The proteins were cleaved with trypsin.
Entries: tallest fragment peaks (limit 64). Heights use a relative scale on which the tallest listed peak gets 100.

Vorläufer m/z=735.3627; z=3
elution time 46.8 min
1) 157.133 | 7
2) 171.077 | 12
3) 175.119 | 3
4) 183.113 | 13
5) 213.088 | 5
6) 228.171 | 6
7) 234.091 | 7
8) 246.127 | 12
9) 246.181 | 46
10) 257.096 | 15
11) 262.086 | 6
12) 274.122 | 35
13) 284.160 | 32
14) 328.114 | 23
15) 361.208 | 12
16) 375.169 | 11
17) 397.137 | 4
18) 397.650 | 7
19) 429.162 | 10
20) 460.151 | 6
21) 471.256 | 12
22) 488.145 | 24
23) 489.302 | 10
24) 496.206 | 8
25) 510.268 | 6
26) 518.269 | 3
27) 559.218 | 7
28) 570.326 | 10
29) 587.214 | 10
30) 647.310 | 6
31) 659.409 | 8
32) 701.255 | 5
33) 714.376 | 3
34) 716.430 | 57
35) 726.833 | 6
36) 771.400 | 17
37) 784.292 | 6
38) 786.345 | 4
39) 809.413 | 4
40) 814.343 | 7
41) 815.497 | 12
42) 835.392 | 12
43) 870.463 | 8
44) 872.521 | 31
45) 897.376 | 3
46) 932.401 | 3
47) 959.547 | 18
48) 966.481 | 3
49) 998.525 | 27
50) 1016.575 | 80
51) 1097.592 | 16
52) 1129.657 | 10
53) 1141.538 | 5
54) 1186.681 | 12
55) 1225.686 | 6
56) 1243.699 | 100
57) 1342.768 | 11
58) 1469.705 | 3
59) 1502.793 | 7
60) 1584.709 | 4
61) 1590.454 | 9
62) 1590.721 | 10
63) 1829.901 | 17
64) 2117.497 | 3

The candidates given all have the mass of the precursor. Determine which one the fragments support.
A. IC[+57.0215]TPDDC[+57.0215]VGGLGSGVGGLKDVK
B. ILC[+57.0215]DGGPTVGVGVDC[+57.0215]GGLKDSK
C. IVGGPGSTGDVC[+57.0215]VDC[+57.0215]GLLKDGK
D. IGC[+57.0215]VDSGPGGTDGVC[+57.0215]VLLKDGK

A
The counts of b and y ions that match are 18 for A, 0 for B, 0 for C and 1 for D.

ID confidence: confident
Interpreted peaks:
m/z 1243.699: y14+
m/z 1016.575: y11+
m/z 716.430: y7+
m/z 246.181: y2+
m/z 274.122: b2+
m/z 872.521: y9+
m/z 488.145: int. PDDC[+57.0215]
m/z 328.114: int. PDD
m/z 959.547: y10+
m/z 1829.901: y19+
m/z 815.497: y8+
m/z 1186.681: y13+
m/z 361.208: y3+
m/z 246.127: a2+
m/z 375.169: b3+
m/z 1342.768: y15+
m/z 429.162: int. TPDD
m/z 587.214: int. PDDC[+57.0215]V
m/z 489.302: y4+
m/z 1129.657: y12+
m/z 659.409: y6+
m/z 234.091: int. C[+57.0215]T-CO
m/z 1502.793: y16+
m/z 1225.686: y14-H2O+
m/z 262.086: int. C[+57.0215]T
m/z 228.171: y2-H2O+
m/z 213.088: int. PD
m/z 809.413: y17++